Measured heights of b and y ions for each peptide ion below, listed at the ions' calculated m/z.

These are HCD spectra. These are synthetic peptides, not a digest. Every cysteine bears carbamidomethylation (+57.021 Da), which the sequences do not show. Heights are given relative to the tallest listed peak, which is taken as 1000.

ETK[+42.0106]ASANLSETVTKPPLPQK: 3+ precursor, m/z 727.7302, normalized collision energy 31
peak 147.113 / 100 y1
peak 231.098 / 20 b2
peak 275.171 / 20 y2
peak 372.224 / 450 y3
peak 401.203 / 100 b3
peak 472.240 / 30 b4
peak 554.840 / 20 y10^2
peak 582.361 / 20 y5
peak 662.877 / 130 y12^2
peak 679.414 / 1000 y6
peak 719.419 / 110 y13^2
peak 776.441 / 140 y14^2
peak 807.509 / 150 y7
peak 811.959 / 150 y15^2
peak 855.475 / 460 y16^2
peak 890.994 / 370 y17^2
peak 908.556 / 420 y8
peak 976.047 / 40 y18^2
peak 1007.625 / 190 y9
peak 1108.672 / 300 y10
peak 1237.715 / 160 y11
peak 1324.747 / 330 y12
peak 1437.831 / 40 y13

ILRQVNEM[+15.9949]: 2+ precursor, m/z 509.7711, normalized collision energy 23
peak 166.053 / 900 y1
peak 295.096 / 380 y2
peak 362.727 / 30 b6^2
peak 409.139 / 540 y3
peak 427.248 / 190 b7^2
peak 453.229 / 20 y7^2
peak 610.404 / 860 b5
peak 724.446 / 960 b6
peak 853.489 / 1000 b7
peak 905.451 / 90 y7

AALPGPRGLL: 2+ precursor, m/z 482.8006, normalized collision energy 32
peak 132.102 / 30 y1
peak 143.081 / 80 b2
peak 256.166 / 40 b3
peak 355.221 / 760 y7^2
peak 411.763 / 30 y8^2
peak 555.361 / 70 y5
peak 612.383 / 210 y6
peak 709.436 / 1000 y7
peak 822.520 / 30 y8

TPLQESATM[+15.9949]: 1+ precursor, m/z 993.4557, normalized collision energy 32
peak 166.053 / 260 y1
peak 199.108 / 300 b2
peak 267.101 / 400 y2
peak 312.192 / 300 b3
peak 440.250 / 1000 b4
peak 569.293 / 780 b5
peak 656.325 / 220 b6
peak 727.362 / 210 b7
peak 828.410 / 210 b8

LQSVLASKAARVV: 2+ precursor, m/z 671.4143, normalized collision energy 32
peak 242.150 / 680 b2
peak 329.182 / 350 b3
peak 365.732 / 20 y7^2
peak 373.256 / 50 y3
peak 401.251 / 50 y8^2
peak 428.250 / 130 b4
peak 444.293 / 120 y4
peak 457.793 / 150 y9^2
peak 507.327 / 110 y10^2
peak 515.330 / 290 y5
peak 541.334 / 40 b5
peak 550.843 / 470 y11^2
peak 563.341 / 140 b11^2
peak 612.372 / 20 b6
peak 612.875 / 70 b12^2
peak 614.872 / 220 y12^2
peak 643.425 / 210 y6
peak 699.404 / 10 b7
peak 730.457 / 630 y7
peak 801.494 / 880 y8
peak 898.536 / 30 b9
peak 914.578 / 850 y9
peak 969.573 / 10 b10
peak 1013.647 / 230 y10
peak 1100.679 / 1000 y11
peak 1228.737 / 20 y12

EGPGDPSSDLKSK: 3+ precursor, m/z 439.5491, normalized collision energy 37
peak 147.113 / 170 y1
peak 187.071 / 60 b2
peak 234.145 / 570 y2
peak 238.166 / 230 y4^2
peak 295.679 / 40 y5^2
peak 339.195 / 80 y6^2
peak 341.146 / 20 b4
peak 362.240 / 470 y3
peak 382.711 / 50 y7^2
peak 431.237 / 1000 y8^2
peak 456.173 / 40 b5
peak 475.324 / 470 y4
peak 488.751 / 20 y9^2
peak 517.262 / 30 y10^2
peak 565.788 / 20 y11^2
peak 590.351 / 270 y5
peak 677.383 / 570 y6
peak 764.415 / 890 y7
peak 861.468 / 300 y8
peak 976.495 / 20 y9
peak 1033.516 / 50 y10

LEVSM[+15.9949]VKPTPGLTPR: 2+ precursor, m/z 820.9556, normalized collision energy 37
peak 175.119 / 40 y1
peak 243.134 / 330 b2
peak 272.172 / 80 y2
peak 342.202 / 90 b3
peak 373.219 / 40 y3
peak 429.234 / 40 b4
peak 483.790 / 50 y9^2
peak 543.325 / 10 y5
peak 576.270 / 40 b5
peak 606.842 / 20 y11^2
peak 640.378 / 150 y6
peak 650.358 / 30 y12^2
peak 675.338 / 10 b6
peak 699.892 / 20 y13^2
peak 741.425 / 40 y7
peak 838.478 / 1000 y8
peak 966.573 / 290 y9
peak 1065.641 / 140 y10

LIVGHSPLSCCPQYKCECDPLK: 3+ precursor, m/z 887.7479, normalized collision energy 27
peak 147.113 / 240 y1
peak 227.175 / 270 b2
peak 357.250 / 850 y3
peak 381.179 / 110 y6^2
peak 520.324 / 210 b5
peak 607.356 / 440 b6
peak 719.329 / 270 y11^2
peak 921.380 / 180 y7
peak 922.875 / 170 y14^2
peak 1015.468 / 90 b17^2
peak 1027.944 / 1000 y16^2
peak 1049.475 / 190 y8
peak 1071.460 / 710 y17^2
peak 1139.989 / 170 y18^2
peak 1152.997 / 460 b19^2
peak 1168.500 / 240 y19^2
peak 1212.539 / 150 y9
peak 1218.034 / 290 y20^2
peak 1224.586 / 170 b11
peak 1437.650 / 220 y11

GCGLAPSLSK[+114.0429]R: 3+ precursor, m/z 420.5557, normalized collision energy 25
peak 175.119 / 60 y1
peak 218.059 / 160 b2
peak 252.648 / 30 y3^2
peak 275.081 / 50 b3
peak 309.190 / 30 y4^2
peak 388.165 / 30 b4
peak 401.233 / 1000 y6^2
peak 417.257 / 70 y2
peak 436.751 / 140 y7^2
peak 459.202 / 130 b5
peak 504.289 / 460 y3
peak 521.804 / 40 y9^2
peak 617.373 / 210 y4
peak 643.287 / 80 b7
peak 704.405 / 170 y5
peak 801.458 / 240 y6
peak 872.495 / 30 y7

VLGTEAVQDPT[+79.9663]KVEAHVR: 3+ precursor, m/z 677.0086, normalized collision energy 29
peak 175.119 / 50 y1
peak 213.160 / 270 b2
peak 270.181 / 30 b3
peak 411.246 / 20 y3
peak 419.748 / 20 y7^2
peak 482.283 / 70 y4
peak 558.782 / 40 y9^2
peak 571.309 / 40 b6
peak 611.326 / 110 y5
peak 616.295 / 30 y10^2
peak 710.394 / 50 y6
peak 729.859 / 70 y12^2
peak 765.377 / 170 y13^2
peak 829.898 / 100 y14^2
peak 838.489 / 40 y7
peak 880.422 / 100 y15^2
peak 908.933 / 1000 y16^2
peak 913.463 / 40 b9
peak 965.475 / 160 y17^2
peak 1116.556 / 50 y9

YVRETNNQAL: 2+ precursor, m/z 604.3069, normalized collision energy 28
peak 132.102 / 260 y1
peak 203.139 / 480 y2
peak 263.139 / 160 b2
peak 331.198 / 40 y3
peak 382.190 / 40 b6^2
peak 419.240 / 180 b3
peak 439.212 / 690 b7^2
peak 445.241 / 20 y4
peak 503.241 / 1000 b8^2
peak 538.760 / 550 b9^2
peak 548.283 / 80 b4
peak 649.330 / 160 b5
peak 763.373 / 540 b6
peak 789.374 / 30 y7
peak 877.416 / 690 b7
peak 945.475 / 190 y8
peak 1005.475 / 890 b8
peak 1076.512 / 310 b9

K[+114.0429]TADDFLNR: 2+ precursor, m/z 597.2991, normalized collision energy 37
peak 175.119 / 180 y1
peak 289.162 / 100 y2
peak 344.193 / 40 b2
peak 402.246 / 80 y3
peak 415.230 / 30 b3
peak 549.314 / 540 y4
peak 645.284 / 30 b5
peak 664.341 / 420 y5
peak 779.368 / 300 y6
peak 850.405 / 1000 y7
peak 951.453 / 820 y8

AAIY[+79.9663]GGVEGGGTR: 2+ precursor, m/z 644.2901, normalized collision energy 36
peak 143.081 / 90 b2
peak 175.119 / 90 y1
peak 256.166 / 90 b3
peak 276.167 / 20 y2
peak 333.188 / 30 y3
peak 390.210 / 50 y4
peak 447.231 / 360 y5
peak 499.195 / 40 b4
peak 573.253 / 110 y11^2
peak 576.274 / 280 y6
peak 675.342 / 100 y7
peak 732.363 / 230 y8
peak 789.385 / 1000 y9
peak 1032.415 / 770 y10
peak 1145.499 / 70 y11

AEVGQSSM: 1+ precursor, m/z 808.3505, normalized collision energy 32
peak 150.058 / 170 y1
peak 201.087 / 1000 b2
peak 237.090 / 180 y2
peak 300.155 / 440 b3
peak 324.122 / 280 y3
peak 357.177 / 260 b4
peak 452.181 / 100 y4
peak 485.235 / 180 b5
peak 509.202 / 90 y5
peak 572.267 / 140 b6
peak 608.271 / 140 y6
peak 659.299 / 20 b7